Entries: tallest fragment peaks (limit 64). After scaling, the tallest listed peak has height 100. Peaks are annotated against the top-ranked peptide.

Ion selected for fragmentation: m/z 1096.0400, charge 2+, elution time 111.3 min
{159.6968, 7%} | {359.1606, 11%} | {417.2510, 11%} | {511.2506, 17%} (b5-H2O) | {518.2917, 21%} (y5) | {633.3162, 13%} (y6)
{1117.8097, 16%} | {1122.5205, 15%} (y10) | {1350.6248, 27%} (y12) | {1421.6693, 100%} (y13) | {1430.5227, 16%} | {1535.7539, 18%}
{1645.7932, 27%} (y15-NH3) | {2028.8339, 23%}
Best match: GIQTEQLALDTAMWDTAQAK 0.90
Modifications: none; Chemical formula: C94H151N25O33S; Precursor mass error: +1.3 ppm; Backbone bonds with an ion: 5 of 19; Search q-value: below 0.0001; Stretches of unproven order: G1-L7, L9-D10, T11-W14, T16-K20

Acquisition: Organism: Salmonella enterica subsp. enterica serovar Typhimurium str. 14028S. The sample: strain: 14028s (NCTC 12023); genotype: wild type; material: whole cell lysate; treatment: growth temperature 20 °C; medium: LB medium. The digesting enzyme was trypsin. The mass spectrometer used for acquisition was Q Exactive.